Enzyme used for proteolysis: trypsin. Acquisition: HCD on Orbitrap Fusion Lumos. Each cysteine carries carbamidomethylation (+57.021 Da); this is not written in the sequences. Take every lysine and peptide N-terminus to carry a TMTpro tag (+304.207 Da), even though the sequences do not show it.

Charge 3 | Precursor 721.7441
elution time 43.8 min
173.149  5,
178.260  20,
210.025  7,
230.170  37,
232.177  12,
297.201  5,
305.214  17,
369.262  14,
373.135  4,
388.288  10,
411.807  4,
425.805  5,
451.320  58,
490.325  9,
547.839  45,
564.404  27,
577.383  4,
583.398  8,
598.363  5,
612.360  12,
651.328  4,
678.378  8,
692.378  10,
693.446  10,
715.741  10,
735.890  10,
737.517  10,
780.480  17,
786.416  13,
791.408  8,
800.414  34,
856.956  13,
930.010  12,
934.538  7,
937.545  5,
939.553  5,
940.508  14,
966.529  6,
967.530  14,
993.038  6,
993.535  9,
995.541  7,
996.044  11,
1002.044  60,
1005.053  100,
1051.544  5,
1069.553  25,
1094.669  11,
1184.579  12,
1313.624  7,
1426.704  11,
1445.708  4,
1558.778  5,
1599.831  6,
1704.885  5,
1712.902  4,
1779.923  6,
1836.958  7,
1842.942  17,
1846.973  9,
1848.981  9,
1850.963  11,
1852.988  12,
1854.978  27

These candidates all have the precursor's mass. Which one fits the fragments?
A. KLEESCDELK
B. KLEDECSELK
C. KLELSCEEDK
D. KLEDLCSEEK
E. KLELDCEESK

Answer: B

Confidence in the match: almost certain, 99%
Peaks accounted for: 451.320 y1, 564.404 y2, 693.446 y3, 780.480 y4, 940.508 y5, 1069.553 y6, 1184.579 y7, 1313.624 y8, 1426.704 y9, 737.517 b1, 369.262 b1^2, 425.805 b2^2, 490.325 b3^2, 1094.669 b4, 547.839 b4^2, 612.360 b5^2, 692.378 b6^2, 735.890 b7^2, 1599.831 b8, 800.414 b8^2, 1712.902 b9, 856.956 b9^2, 1051.544 y6-18, 791.408 b8-18^2, 715.741 precursor-18^3, 305.214 whole tag